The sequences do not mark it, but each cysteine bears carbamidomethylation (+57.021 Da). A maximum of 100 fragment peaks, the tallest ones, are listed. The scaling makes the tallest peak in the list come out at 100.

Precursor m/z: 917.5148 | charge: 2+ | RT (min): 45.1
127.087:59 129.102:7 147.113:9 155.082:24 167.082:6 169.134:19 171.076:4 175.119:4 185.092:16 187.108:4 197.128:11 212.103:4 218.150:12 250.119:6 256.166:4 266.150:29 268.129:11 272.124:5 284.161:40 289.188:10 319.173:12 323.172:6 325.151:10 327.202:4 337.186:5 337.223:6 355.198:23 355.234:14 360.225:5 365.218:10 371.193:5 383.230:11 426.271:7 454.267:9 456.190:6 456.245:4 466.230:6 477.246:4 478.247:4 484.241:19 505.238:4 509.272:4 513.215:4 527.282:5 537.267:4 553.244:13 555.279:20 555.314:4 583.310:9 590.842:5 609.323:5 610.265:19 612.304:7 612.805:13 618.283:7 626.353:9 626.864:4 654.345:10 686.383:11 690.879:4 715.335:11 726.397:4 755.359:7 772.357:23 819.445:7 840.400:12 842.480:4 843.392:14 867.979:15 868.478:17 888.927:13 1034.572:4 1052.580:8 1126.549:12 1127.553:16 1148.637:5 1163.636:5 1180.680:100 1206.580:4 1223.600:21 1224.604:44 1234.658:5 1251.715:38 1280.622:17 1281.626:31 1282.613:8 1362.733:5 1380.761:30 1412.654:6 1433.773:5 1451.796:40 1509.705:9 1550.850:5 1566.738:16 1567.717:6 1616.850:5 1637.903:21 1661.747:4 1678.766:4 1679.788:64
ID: VPSVAEAPQLRPAGTAAAK (very high, 99%)
Modifications: none; Molecular formula: C80H136N24O25; Theoretical neutral mass: 1833.0108 Da; Explained intensity: 48%; Observed mass: 1833.015 Da
Fragment annotation: 129.102: y(1)-H2O; 147.113: y(1); 169.134: a(2); 197.128: b(2); 218.150: y(2); 256.166: a(3); 266.150: b(3)-H2O; 272.124: int. AEA; 284.161: b(3); 289.188: y(3); 355.198: int. PSVA; 355.234: a(4); 360.225: y(4); 365.218: b(4)-H2O; 371.193: int. VAEA; 383.230: b(4); 426.271: a(5); 454.267: b(5); 484.241: int. PSVAE; 555.279: int. PSVAEA; 555.314: a(6); 583.310: b(6); 590.842: y(12)^2+; 626.353: a(7); 654.345: b(7); 686.383: y(8); 690.879: y(14)^2+; 726.397: y(15)^2+; 819.445: y(17)^2+; 842.480: y(9); 867.979: y(18)^2+; 868.478: y(18)^2+ M+1; 1148.637: b(11); 1180.680: y(12); 1251.715: y(13); 1362.733: y(14)-H2O; 1380.761: y(14); 1433.773: y(15)-H2O; 1451.796: y(15); 1550.850: y(16); 1637.903: y(17)

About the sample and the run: The analysed material came from Homo sapiens. Sample details: clinical group: histologically normal; time: adult; material: gallbladder; extract: basic reversed-phase peptide fractionation; method: basic reversed-phase fractionation, LTQ Orbitrap Elite; fraction: 08. Proteolysis: trypsin. The method of fragmentation was HCD.